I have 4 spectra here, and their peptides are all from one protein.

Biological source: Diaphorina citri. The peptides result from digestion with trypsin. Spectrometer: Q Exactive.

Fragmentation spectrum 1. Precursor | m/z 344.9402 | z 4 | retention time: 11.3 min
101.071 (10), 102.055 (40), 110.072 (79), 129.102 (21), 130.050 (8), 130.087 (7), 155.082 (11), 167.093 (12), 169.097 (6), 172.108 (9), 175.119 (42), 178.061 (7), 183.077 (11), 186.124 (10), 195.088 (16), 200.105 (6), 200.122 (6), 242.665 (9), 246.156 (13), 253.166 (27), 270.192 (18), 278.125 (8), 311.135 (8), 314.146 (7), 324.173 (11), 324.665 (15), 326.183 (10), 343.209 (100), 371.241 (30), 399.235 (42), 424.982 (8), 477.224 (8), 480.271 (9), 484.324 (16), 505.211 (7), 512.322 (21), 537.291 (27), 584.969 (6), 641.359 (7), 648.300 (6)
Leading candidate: IRELEAQGHPAR
Conf.: 99%
Assigned peaks:
| m/z | ion |
|---|---|
| 101.071 | imm. Q |
| 102.055 | imm. E |
| 110.072 | imm. H |
| 167.093 | int. GH-CO |
| 169.097 | int. PA |
| 172.108 | y3++ |
| 175.119 | y1+ |
| 195.088 | int. GH |
| 200.105 | int. AQ |
| 200.122 | b3++ |
| 246.156 | y2+ |
| 253.166 | b2-NH3+ |
| 270.192 | b2+ |
| 324.665 | y6-NH3++ |
| 326.183 | y3-NH3+ |
| 343.209 | y3+ |
| 371.241 | a3+ |
| 399.235 | b3+ |
| 480.271 | y4+ |
| 484.324 | a4+ |
| 512.322 | b4+ |
| 537.291 | y5+ |
| 641.359 | b5+ |

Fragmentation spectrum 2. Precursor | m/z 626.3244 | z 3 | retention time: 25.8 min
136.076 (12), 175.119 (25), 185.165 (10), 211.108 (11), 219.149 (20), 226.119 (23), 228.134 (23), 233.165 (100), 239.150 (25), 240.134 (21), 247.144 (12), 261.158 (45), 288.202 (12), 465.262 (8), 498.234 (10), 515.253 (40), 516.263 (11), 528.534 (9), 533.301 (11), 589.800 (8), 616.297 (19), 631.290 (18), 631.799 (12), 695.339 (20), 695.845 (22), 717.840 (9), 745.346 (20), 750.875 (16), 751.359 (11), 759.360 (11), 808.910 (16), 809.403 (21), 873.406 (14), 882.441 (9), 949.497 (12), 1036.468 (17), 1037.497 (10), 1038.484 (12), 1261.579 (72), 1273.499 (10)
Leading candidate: LFVQKPQYQETPQDR
Conf.: 99%
Assigned peaks:
| m/z | ion |
|---|---|
| 136.076 | imm. Y |
| 175.119 | y1+ |
| 219.149 | int. FV-CO |
| 226.119 | int. PQ |
| 228.134 | int. VQ |
| 233.165 | a2+ |
| 247.144 | int. FV |
| 261.158 | b2+ |
| 498.234 | y4-NH3+ |
| 515.253 | y4+ |
| 616.297 | y5+ |
| 631.290 | y10++ |
| 695.339 | y11++ |
| 695.845 | y11++ isotope |
| 745.346 | y6+ |
| 759.360 | y12++ |
| 808.910 | y13++ |
| 873.406 | y7+ |
| 882.441 | y14++ |
| 1036.468 | y8+ |
| 1261.579 | y10+ |

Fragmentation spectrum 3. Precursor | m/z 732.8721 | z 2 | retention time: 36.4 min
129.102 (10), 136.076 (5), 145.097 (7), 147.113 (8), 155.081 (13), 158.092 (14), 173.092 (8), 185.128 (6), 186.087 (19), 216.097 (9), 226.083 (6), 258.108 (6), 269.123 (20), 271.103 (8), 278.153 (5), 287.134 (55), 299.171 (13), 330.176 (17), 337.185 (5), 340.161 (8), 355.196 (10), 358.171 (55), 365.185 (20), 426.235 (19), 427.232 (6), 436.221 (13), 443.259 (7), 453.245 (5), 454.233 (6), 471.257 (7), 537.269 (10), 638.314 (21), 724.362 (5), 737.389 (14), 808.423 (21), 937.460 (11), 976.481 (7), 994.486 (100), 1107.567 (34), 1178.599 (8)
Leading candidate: ATNALGEAVTTASMK
Conf.: 99%
Assigned peaks:
| m/z | ion |
|---|---|
| 129.102 | y1-H2O+ |
| 145.097 | a2+ |
| 147.113 | y1+ |
| 155.081 | b2-H2O+ |
| 158.092 | int. NA-CO |
| 173.092 | b2+ |
| 185.128 | int. AL |
| 186.087 | int. NA |
| 216.097 | int. TN |
| 258.108 | int. GEA |
| 269.123 | b3-H2O+ |
| 278.153 | y2+ |
| 287.134 | b3+ |
| 299.171 | int. NAL |
| 330.176 | a4+ |
| 340.161 | b4-H2O+ |
| 358.171 | b4+ |
| 365.185 | y3+ |
| 436.221 | y4+ |
| 443.259 | a5+ |
| 453.245 | b5-H2O+ |
| 454.233 | b5-NH3+ |
| 471.257 | b5+ |
| 537.269 | y5+ |
| 638.314 | y6+ |
| 724.362 | precursor-NH3++ |
| 737.389 | y7+ |
| 808.423 | y8+ |
| 937.460 | y9+ |
| 976.481 | y10-H2O+ |
| 994.486 | y10+ |
| 1107.567 | y11+ |
| 1178.599 | y12+ |

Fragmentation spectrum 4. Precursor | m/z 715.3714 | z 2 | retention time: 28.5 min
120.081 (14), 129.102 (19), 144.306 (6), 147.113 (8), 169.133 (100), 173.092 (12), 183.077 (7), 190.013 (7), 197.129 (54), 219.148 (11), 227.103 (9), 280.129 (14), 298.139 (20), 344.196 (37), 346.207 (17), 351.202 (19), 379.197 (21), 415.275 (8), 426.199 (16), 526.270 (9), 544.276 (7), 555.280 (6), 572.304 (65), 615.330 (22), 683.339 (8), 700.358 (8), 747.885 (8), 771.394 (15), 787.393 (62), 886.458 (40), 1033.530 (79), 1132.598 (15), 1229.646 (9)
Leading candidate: EAPVFVSQPEAQK
Conf.: 99%
Assigned peaks:
| m/z | ion |
|---|---|
| 120.081 | imm. F |
| 129.102 | y1-H2O+ |
| 147.113 | y1+ |
| 169.133 | int. PV-CO |
| 173.092 | a2+ |
| 183.077 | b2-H2O+ |
| 197.129 | int. PV |
| 227.103 | int. PE |
| 280.129 | b3-H2O+ |
| 298.139 | b3+ |
| 344.196 | int. PVF |
| 346.207 | y3+ |
| 379.197 | b4-H2O+ |
| 426.199 | int. QPEA |
| 526.270 | b5-H2O+ |
| 544.276 | b5+ |
| 555.280 | y5-NH3+ |
| 572.304 | y5+ |
| 615.330 | y11++ |
| 683.339 | y6-NH3+ |
| 700.358 | y6+ |
| 787.393 | y7+ |
| 886.458 | y8+ |
| 1033.530 | y9+ |
| 1132.598 | y10+ |
| 1229.646 | y11+ |

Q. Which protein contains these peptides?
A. LOW QUALITY PROTEIN: titin (LOC103524768, A0A3Q0IN52).